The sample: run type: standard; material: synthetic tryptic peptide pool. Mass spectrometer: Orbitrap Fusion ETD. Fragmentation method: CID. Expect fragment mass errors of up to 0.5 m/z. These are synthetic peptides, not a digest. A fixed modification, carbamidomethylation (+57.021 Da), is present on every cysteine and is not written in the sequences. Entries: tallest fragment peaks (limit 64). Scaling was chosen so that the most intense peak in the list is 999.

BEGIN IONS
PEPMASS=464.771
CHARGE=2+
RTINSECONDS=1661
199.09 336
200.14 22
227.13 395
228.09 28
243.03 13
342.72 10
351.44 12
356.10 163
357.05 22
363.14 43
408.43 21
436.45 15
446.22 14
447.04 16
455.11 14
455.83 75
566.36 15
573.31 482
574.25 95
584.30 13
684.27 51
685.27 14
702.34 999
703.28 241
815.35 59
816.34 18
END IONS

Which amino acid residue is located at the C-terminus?
Lysine (K).

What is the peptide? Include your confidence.
LLEPISEK [0.99]

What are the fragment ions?
199.09 a2, 227.13 b2, 356.10 b3, 357.05 b3 iso1, 363.14 y3, 408.43 y7++, 455.83 prec-H2O++, 573.31 y5, 574.25 y5 iso1, 684.27 y6-H2O, 702.34 y6, 703.28 y6 iso1, 815.35 y7, 816.34 y7 iso1

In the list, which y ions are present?
y3, y5, y6 and y7.

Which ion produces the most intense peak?
At m/z 702.34 the ion is y6, which denotes the last 6 residues (EPISEK), charge 1+.

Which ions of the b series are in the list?
b2 and b3.